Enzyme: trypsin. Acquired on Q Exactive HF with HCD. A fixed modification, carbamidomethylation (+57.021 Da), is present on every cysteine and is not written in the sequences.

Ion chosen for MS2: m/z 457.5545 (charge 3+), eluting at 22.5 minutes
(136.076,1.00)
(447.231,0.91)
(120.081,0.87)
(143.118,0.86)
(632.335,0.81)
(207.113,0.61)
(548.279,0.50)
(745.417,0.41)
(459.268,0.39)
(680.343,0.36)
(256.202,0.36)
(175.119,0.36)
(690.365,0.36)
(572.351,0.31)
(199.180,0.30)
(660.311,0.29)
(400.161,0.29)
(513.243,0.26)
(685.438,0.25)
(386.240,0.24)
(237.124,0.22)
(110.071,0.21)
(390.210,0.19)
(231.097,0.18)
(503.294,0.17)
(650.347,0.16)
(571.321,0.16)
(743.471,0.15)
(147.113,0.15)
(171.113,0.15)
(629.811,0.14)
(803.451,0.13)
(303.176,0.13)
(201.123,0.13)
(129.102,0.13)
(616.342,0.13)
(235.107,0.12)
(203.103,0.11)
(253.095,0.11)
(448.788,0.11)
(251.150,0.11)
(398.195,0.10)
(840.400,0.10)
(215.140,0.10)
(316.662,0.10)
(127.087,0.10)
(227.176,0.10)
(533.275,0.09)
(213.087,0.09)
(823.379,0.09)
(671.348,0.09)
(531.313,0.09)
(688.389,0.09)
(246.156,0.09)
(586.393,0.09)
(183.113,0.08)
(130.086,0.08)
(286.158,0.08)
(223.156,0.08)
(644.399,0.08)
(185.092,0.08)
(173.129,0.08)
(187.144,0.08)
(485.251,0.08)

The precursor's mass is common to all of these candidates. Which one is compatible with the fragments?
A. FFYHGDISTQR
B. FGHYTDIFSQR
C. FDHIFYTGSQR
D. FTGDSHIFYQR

C, peptide FDHIFYTGSQR.

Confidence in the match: confident
Fragment matches: 175.12 y1, 303.18 y2, 390.21 y3, 447.23 y4, 548.28 y5, 400.16 b3, 513.24 b4, 660.31 b5, 823.38 b6, 840.40 y7-H2O, 235.11 a2, 485.25 a4, 110.07 imm(H), 120.08 imm(F), 136.08 imm(Y)